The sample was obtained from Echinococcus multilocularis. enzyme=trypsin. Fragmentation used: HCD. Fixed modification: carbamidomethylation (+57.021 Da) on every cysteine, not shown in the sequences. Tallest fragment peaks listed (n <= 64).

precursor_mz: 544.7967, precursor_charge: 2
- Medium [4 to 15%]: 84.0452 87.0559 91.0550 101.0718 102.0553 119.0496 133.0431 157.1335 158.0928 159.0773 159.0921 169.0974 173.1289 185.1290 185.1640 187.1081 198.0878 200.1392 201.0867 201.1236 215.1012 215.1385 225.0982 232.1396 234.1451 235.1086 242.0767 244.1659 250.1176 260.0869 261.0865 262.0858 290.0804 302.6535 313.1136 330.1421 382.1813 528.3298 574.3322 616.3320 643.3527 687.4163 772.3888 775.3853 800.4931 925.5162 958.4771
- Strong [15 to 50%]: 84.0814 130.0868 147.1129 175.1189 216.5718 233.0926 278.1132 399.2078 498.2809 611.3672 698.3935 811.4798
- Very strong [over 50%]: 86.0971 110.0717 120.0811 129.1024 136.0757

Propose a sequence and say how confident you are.
YNLSLVSHR
P(correct): 99%

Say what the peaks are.
- Imm-L/I, 86.0971
- Imm-N, 87.0559
- Imm-H, 110.0717
- Imm-Y, 136.0757
- y1-NH3+, 158.0928
- int(VS-H2O), 169.0974
- int(LS-CO), 173.1289
- y1+, 175.1189
- int(VS), 187.1081
- int(LS), 201.1236
- int(SH), 225.0982
- a2+, 250.1176
- b2-NH3+, 261.0865
- b2+, 278.1132
- y3-NH3+, 382.1813
- y3+, 399.2078
- y4+, 498.2809
- y5+, 611.3672
- y6+, 698.3935
- y7+, 811.4798
- y8+, 925.5162

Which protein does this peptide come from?
Transglutaminase (EmuJ_000765200, A0A068Y6E9), residues 301 to 309.

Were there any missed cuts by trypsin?
No, none.

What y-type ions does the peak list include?
y1, y3, y4, y5, y6, y7 and y8.